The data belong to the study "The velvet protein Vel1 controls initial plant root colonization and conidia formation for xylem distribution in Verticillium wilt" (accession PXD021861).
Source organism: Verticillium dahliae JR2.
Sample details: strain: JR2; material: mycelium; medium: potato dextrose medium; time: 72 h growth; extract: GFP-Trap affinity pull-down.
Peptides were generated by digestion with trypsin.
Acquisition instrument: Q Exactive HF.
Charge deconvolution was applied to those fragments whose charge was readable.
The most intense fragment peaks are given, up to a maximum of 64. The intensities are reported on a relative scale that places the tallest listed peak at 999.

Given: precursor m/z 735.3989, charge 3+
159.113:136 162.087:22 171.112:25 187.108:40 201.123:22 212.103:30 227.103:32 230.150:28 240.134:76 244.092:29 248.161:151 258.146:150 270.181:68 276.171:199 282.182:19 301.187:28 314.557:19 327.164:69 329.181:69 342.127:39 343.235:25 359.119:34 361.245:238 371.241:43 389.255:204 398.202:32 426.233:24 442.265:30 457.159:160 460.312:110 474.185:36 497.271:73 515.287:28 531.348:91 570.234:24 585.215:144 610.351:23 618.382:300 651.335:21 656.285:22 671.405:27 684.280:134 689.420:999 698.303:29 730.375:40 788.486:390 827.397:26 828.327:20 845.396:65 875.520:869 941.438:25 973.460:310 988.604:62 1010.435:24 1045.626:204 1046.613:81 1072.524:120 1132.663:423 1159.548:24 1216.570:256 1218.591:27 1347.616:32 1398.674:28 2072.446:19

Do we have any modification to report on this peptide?
No.

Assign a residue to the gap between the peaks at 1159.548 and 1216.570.
The gap amounts to 57.022; the matching residue is glycine (G) at residue mass 57.021.

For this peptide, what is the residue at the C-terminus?
K, lysine.

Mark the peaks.
internal-VS-CO = 159.113, internal-GL = 171.112, internal-VS = 187.108, internal-LS = 201.123, internal-PE = 227.103, y2-H2O+ = 230.150, internal-SGL-H2O = 240.134, internal-DQ = 244.092, y2+ = 248.161, internal-SGL = 258.146, b2+ = 276.171, internal-VASA = 329.181, internal-PED = 342.127, y3-H2O+ = 343.235, internal-DDQ = 359.119, y3+ = 361.245, b3-H2O+ = 371.241, b3+ = 389.255, internal-PEDD = 457.159, y4+ = 460.312, y5+ = 531.348, internal-PEDDQ = 585.215, y6+ = 618.382, y7-H2O+ = 671.405, internal-PEDDQV = 684.280, y7+ = 689.420, b6+ = 730.375, y8+ = 788.486, b7-H2O+ = 827.397, b7+ = 845.396, y9+ = 875.520, b8+ = 973.460, y10+ = 988.604, y11+ = 1045.626, b9+ = 1072.524, y12+ = 1132.663, b10+ = 1159.548, b11+ = 1216.570, b13-H2O+ = 1398.674

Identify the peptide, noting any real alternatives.
FKLPEDDQVSGLSVASAVLTK
Reliability: very strong

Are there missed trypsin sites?
No cut occurred after K2, so the count is 1.

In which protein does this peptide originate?
NADH-cytochrome b5 reductase (BJF96_g4356, A0A2J8C656), residues 105 to 125.

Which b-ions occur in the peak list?
b2, b3, b6, b7, b8, b9, b10 and b11.

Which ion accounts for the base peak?
The ion at m/z 689.420 is y7+, corresponding to the last 7 residues (ASAVLTK), charge 1+.